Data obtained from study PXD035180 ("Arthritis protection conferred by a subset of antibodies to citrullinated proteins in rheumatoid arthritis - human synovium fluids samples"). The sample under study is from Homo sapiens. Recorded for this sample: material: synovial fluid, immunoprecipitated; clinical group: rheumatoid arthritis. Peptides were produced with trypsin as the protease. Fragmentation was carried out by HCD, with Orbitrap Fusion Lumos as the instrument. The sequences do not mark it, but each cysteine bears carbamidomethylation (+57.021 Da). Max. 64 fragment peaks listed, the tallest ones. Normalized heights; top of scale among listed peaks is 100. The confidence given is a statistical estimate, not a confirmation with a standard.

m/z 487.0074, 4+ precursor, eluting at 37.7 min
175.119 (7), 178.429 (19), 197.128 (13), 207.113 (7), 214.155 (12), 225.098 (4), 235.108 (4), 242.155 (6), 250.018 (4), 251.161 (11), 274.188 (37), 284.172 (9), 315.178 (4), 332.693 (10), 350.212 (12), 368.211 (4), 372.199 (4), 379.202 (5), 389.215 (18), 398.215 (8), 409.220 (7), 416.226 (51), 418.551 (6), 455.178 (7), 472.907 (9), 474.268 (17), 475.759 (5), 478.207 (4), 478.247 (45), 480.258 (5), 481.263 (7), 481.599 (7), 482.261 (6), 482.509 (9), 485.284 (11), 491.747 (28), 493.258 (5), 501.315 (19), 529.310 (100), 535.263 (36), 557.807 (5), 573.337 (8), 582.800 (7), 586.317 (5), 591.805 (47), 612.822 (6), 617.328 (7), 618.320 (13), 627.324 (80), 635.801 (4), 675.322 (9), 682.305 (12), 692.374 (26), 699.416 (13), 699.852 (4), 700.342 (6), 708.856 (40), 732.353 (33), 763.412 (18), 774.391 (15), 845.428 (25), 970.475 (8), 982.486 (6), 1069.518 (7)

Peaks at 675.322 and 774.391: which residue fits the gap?
The spacing comes out at 99.069. That corresponds to valine (V), residue mass 99.068.

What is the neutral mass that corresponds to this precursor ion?
With 1.00728 as the proton mass, (m/z − 1.00728) × 4 = 1944.000 Da.

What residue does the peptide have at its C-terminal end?
Lysine, symbol K.

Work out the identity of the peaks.
y(2) at 284.172, y(5) at 675.322, y(6) at 774.391, y(7) at 845.428, y(8) at 982.486, y(8) 2+ at 491.747, y(9) at 1069.518, y(9) 2+ at 535.263, y(10) 2+ at 591.805, y(11) 2+ at 627.324, y(11) 3+ at 418.551, y(12) 2+ at 708.856, y(12) 3+ at 472.907, b(3) at 315.178, b(4) at 416.226, b(5) at 529.310, b(6) at 692.374, b(7) at 763.412, b(11) 2+ at 586.317, y(10)-H2O 2+ at 582.800, y(11)-H2O 2+ at 618.320, y(12)-H2O 2+ at 699.852, y(12)-NH3 2+ at 700.342, b(4)-H2O at 398.215, a(5) at 501.315, parent-H2O 4+ at 482.509, YA-CO internal at 207.113, SH internal at 225.098, YA internal at 235.108, ALSH internal at 409.220

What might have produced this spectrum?
SRATLYALSHAVNNYHK
Estimated probability: 99%
Other candidates: n/a